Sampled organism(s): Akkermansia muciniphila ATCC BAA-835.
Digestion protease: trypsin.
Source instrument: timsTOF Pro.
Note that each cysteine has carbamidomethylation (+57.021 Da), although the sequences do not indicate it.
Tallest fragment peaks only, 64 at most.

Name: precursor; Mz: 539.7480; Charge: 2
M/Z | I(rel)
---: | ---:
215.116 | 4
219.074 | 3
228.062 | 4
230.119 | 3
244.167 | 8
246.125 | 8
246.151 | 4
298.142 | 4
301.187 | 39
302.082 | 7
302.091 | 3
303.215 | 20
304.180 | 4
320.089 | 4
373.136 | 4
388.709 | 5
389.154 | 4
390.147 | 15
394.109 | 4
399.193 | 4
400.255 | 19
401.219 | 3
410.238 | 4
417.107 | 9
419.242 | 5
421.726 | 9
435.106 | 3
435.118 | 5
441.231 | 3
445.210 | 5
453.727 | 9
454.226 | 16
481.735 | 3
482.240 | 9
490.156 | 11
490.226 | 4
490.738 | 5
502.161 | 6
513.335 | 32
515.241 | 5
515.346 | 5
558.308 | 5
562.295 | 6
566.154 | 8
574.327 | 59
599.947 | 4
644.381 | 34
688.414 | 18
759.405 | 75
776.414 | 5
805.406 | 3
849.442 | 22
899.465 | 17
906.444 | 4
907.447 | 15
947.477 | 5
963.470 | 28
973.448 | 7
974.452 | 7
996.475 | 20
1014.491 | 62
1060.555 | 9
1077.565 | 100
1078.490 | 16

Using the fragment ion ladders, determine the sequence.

The precursor ion (m/z 539.7480, charge 2+) has a neutral mass of 1077.481 Da.

y ladder, starting at 19.018 for water plus a proton, read from the C-terminus:
y2 244.167: +225.149 = a gap, perhaps K + P
y3 301.187: +57.020 = G
y4 400.255: +99.068 = V
y5 513.335: +113.080 = L/I
y6 644.381: +131.046 = M
y7 759.405: +115.024 = D
y8 906.444: +147.039 = M(+15.99)
y9 963.470: +57.026 = G
Subtracting the last y ion from MH+: 115.02 = D

b series read N-terminus first; origin at a proton (1.007):
b 320.089: +319.082 = a gap, left open
b 435.118: +115.029 = D
b 566.154: +131.036 = M

Result: DGM[Oxidation]DMLVG<225.149>, incomplete where a mass is shown. L stands for leucine or isoleucine, which have the same mass.

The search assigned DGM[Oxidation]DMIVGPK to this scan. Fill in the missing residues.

PK weighs 225.148, for the gap of 225.149.
Peptide mass: 1077.483 Da (calculated).

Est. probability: 99%
Peak identities: 244.167 y2, 301.187 y3, 400.255 y4, 513.335 y5, 644.381 y6, 759.405 y7, 906.444 y8, 453.727 y8++, 963.470 y9, 482.240 y9++, 320.089 b3, 435.118 b4, 566.154 b5, 421.726 y8-CH4SO++, 445.210 y8-NH3++, 899.465 y9-CH4SO, 302.082 b3-H2O, 417.107 b4-H2O, 502.161 b5-CH4SO, 1078.490 precursor, 394.109 internal M[Oxidation]DM, 401.219 internal MIVG